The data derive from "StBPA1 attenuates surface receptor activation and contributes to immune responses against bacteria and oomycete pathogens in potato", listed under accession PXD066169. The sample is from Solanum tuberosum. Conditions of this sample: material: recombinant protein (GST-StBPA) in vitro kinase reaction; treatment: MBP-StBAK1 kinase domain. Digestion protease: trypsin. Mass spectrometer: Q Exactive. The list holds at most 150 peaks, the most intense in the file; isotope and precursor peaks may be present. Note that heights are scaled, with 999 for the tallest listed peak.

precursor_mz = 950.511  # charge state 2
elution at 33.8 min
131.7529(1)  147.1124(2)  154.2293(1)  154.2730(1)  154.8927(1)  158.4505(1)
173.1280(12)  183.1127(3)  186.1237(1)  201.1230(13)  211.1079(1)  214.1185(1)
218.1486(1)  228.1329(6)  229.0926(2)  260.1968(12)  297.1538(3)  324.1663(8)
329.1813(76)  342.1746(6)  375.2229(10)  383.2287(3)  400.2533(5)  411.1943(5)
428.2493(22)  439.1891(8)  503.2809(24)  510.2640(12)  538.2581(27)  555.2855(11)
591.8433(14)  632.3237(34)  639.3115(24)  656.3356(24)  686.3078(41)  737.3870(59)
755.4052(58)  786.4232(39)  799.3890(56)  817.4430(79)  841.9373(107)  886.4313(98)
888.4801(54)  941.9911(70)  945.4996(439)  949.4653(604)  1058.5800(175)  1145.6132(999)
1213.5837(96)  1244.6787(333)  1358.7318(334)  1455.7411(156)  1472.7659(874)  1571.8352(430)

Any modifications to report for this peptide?
Yes (carbamidomethylation on K12).

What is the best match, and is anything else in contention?
TVQVNNVSLGAK(cam)EQDIK (confidence 0.90)

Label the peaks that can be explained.
147.1124 y1
260.1968 y2
375.2229 y3
503.2809 y4
632.3237 y5
817.4430 y6
888.4801 y7
945.4996 y8
1058.5800 y9
1145.6132 y10
1244.6787 y11
1358.7318 y12
1472.7659 y13
1571.8352 y14
786.4232 y14 2+
201.1230 b2
329.1813 b3
428.2493 b4
656.3356 b6
755.4052 b7
1455.7411 y13-NH3
841.9373 y15-NH3 2+
183.1127 b2-H2O
639.3115 b6-NH3
737.3870 b7-H2O
173.1280 a2
400.2533 a4
941.9911 p-NH3 2+
186.1237 int. VN-CO
214.1185 int. VN
228.1329 int. VQ
229.0926 int. NN
342.1746 int. QVN